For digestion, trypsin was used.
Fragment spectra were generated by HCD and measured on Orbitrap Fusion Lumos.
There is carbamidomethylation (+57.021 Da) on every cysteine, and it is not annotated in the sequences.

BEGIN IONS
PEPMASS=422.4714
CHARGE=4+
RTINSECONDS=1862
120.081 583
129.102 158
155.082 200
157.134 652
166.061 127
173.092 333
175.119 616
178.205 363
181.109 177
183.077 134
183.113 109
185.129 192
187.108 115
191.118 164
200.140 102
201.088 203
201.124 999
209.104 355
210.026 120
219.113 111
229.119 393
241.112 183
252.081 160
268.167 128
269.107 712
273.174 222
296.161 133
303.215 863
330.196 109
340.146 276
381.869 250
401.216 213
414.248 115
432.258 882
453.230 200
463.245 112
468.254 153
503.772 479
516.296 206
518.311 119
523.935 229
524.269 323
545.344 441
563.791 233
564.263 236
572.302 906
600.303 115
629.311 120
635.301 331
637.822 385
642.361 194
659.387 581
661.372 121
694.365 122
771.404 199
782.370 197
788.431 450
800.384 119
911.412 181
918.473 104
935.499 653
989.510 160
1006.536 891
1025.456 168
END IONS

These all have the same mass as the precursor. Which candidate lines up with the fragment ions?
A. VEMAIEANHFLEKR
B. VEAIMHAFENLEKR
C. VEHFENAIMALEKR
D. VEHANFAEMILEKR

Option B. For the b and y ions, the match counts are 8 for A, 18 for B, 6 for C and 7 for D.

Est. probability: 99%
Interpreted peaks:
175.119  y1
303.215  y2
432.258  y3
545.344  y4
273.174  y4(2+)
659.387  y5
330.196  y5(2+)
788.431  y6
935.499  y7
468.254  y7(2+)
1006.536  y8
503.772  y8(2+)
572.302  y9(2+)
381.869  y9(3+)
637.822  y10(2+)
694.365  y11(2+)
463.245  y11(3+)
229.119  b2
414.248  y3-18
642.361  y5-17
771.404  y6-17
918.473  y7-17
989.510  y8-17
563.791  y9-17(2+)
629.311  y10-17(2+)
201.124  a2
157.134  AI-28 internal
173.092  EA-28 internal
181.109  HA-28 internal
183.077  EA-18 internal
185.129  AI internal
191.118  AF-28 internal
201.088  EA internal
209.104  HA internal
219.113  AF internal
241.112  MH-28 internal
269.107  MH internal
340.146  MHA internal
453.230  AIMH internal
120.081  imm(F)